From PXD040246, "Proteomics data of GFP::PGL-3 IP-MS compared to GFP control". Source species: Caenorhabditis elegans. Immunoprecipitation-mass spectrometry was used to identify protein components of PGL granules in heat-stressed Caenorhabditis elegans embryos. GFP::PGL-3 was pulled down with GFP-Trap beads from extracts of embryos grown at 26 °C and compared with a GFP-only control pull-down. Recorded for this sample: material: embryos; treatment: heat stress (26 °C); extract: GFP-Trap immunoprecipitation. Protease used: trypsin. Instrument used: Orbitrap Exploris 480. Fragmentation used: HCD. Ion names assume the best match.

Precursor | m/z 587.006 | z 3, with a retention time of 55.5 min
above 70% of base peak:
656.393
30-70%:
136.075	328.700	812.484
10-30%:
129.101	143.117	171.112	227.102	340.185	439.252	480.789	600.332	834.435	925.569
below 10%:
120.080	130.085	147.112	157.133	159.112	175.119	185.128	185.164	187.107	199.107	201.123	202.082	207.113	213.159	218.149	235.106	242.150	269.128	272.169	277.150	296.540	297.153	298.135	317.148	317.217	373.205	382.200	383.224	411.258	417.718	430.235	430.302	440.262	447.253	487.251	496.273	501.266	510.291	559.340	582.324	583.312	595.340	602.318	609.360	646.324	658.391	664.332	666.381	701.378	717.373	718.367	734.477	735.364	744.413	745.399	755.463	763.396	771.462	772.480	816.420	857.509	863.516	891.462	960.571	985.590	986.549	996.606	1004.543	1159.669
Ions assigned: 147.112: y1; 218.149: y2; 317.217: y3; 159.112: y3²⁺; 430.302: y4; 559.340: y5; 656.393: y6; 328.700: y6²⁺; 755.463: y7; 812.484: y8; 925.569: y9; 996.606: y10; 1159.669: y11; 171.112: b2; 487.251: b5; 600.332: b6; 763.396: b7; 834.435: b8; 1004.543: b10; 129.101: y1-H2O; 130.085: y1-NH3; 201.123: y2-NH3; 582.324: b6-H2O; 583.312: b6-NH3; 816.420: b8-H2O; 143.117: a2; 157.133: int AL-CO; 185.128: int AL; 185.164: int LV-CO; 199.107: int PE-CO; 207.113: int YA-CO; 213.159: int LV; 227.102: int PE; 235.106: int YA; 242.150: int QL; 340.185: int PEL; 439.252: int VPEL; 510.291: int PELVA; 136.075: imm(Y)
Ranked matches:
* VATSQLYALGVPELVAK: very strong
Mods: none
Theoretical neutral mass: 1757.9927 Da
Intensity explained: 70%
Bond coverage: 13 of 16
Protein match: UDP-N-acetylglucosamine--peptide N-acetylglucosaminyltransferase (ogt-1, O18158)
Location: 1060-1076
Order not shown by the fragments: V1-A2, T3-Q5